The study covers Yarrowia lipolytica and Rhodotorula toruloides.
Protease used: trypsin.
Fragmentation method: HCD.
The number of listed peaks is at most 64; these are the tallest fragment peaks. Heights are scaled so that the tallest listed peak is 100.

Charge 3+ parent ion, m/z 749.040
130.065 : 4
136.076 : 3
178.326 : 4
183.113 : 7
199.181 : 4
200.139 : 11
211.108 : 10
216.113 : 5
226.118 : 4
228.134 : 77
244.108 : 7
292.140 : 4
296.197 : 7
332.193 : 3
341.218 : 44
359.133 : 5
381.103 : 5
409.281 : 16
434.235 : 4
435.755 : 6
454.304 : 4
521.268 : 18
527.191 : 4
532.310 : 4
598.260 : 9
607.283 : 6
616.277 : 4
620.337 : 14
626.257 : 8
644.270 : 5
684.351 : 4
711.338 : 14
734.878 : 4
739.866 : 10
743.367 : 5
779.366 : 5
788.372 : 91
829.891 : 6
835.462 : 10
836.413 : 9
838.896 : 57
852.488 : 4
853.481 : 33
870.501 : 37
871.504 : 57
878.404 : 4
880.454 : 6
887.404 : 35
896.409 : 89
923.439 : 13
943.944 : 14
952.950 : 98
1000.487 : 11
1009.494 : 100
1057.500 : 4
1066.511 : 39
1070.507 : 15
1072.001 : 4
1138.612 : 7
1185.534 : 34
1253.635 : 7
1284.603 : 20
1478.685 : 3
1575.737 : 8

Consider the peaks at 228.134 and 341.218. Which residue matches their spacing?
The distance between the peaks is 113.084, which fits the residue mass of leucine or isoleucine (L/I), 113.084.

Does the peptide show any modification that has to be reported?
No modifications to list.

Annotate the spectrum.
434.235,y4
521.268,y5
620.337,y6
836.413,y8
923.439,y9
1070.507,y10
1185.534,y11
1284.603,y12
711.338,y13^2+
1478.685,y14
1575.737,y15
788.372,y15^2+
838.896,y16^2+
896.409,y17^2+
952.950,y18^2+
1009.494,y19^2+
1066.511,y20^2+
228.134,b2
341.218,b3
454.304,b4
779.366,y15-H2O^2+
829.891,y16-H2O^2+
887.404,y17-H2O^2+
943.944,y18-H2O^2+
1000.487,y19-H2O^2+
1057.500,y20-H2O^2+
211.108,b2-NH3
739.866,b14-H2O^2+
200.139,a2
743.367,precursor-NH3^3+
292.140,internal PGH

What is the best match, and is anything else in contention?
1) INLIDTPGHVDFSSEVSTASR: 99%

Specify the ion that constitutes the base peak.
Identity of m/z 1009.494: y19^2+ - the last 19 residues (LIDTPGHVDFSSEVSTASR), charge 2+.

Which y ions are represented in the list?
y4, y5, y6, y8, y9, y10, y11, y12, y13, y14, y15, y16, y17, y18, y19 and y20.